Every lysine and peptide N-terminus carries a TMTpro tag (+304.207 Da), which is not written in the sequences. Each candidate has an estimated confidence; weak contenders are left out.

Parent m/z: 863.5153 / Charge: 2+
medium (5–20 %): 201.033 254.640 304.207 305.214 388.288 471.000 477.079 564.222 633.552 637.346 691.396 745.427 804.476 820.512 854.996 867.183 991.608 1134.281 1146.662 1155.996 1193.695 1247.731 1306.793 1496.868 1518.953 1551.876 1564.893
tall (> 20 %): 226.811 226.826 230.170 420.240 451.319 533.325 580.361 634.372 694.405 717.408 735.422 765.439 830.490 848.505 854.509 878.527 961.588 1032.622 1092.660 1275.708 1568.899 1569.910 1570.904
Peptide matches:
1. DITTILANEK: near certain, 99%
Modified residues: only the fixed ones
Formula: C64[13C]14H134N14[15N]4O24
Monoisotopic mass: 1725.0169 Da
Explained intensity: 61%
Backbone bonds with an ion: 9 of 9
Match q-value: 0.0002
Precursor neutral mass: 1725.016 Da
Identified fragments:
305.214: tag ion
420.240: b1
451.319: y1
533.325: b2
580.361: y2
634.372: b3
694.405: y3
717.408: b4-H2O
735.422: b4
765.439: y4
820.512: a5
830.490: b5-H2O
848.505: b5
854.509: precursor-H2O^2+
854.996: precursor-NH3^2+
878.527: y5
961.588: b6
991.608: y6
1032.622: b7
1092.660: y7
1146.662: b8
1193.695: y8
1275.708: b9
1306.793: y9

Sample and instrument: Proteins were subjected to digestion with trypsin. MS used: Orbitrap Fusion Lumos.